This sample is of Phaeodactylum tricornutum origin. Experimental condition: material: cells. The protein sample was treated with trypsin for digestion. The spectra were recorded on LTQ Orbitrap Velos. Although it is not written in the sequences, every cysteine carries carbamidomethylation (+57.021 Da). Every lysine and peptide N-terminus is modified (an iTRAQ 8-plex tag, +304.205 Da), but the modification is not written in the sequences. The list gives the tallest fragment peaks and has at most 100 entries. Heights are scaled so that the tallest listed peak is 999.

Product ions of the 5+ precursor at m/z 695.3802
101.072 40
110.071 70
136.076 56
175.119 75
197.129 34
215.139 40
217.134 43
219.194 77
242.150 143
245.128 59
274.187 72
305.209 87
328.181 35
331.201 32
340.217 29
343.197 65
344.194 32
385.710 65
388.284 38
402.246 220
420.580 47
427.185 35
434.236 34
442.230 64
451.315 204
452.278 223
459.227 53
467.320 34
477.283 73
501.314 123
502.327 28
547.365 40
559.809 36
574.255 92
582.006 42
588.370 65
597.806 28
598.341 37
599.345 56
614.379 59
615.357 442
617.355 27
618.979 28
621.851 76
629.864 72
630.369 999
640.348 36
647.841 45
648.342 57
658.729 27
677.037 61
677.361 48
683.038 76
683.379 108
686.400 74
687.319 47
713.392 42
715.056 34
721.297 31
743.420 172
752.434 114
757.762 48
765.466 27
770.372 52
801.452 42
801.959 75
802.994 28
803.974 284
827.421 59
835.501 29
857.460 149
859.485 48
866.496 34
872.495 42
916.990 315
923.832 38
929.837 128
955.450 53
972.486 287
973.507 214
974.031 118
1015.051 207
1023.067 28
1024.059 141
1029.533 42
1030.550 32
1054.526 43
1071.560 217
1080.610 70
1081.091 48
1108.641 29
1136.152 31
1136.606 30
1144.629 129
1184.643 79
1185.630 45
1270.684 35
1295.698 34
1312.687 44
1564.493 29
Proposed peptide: FFNGGKPFVDDLTLQIVDNGANVQVR via the M+1 peak (confidence 70%); or FFNGGKPFVDDLTLEIVDNGANVQVR (confidence 20%)
Neutral mass: 3471.865 Da (M+1 peak)
Ion assignments for the leading candidate: 101.072 = Imm-Q; 175.119 = y1; 197.129 = int(LT-18); 215.139 = int(LT); 217.134 = int(PF-28); 242.150 = int(LQ); 245.128 = int(PF); 274.187 = y2; 343.197 = int(TLQ); 344.194 = int(PFV); 402.246 = y3; 442.230 = int(IVDN); 452.278 = b1; 459.227 = int(PFVD); 501.314 = y4; 574.255 = int(PFVDD); 598.341 = y5-17; 599.345 = b2; 615.357 = y5; 621.851 = b6-17^2; 630.369 = b6^2; 647.841 = y12-18^2; 648.342 = y12-17^2; 686.400 = y6; 713.392 = b3; 743.420 = y7; 752.434 = b8^2; 801.959 = b9^2; 827.421 = b5; 857.460 = y8; 859.485 = b10^2; 916.990 = b11^2; 955.450 = y9-17; 972.486 = y9; 1015.051 = b13-18^2; 1024.059 = b13^2; 1054.526 = y10-17; 1071.560 = y10; 1080.610 = b14^2; 1144.629 = b15^2; 1184.643 = y11; 1312.687 = y12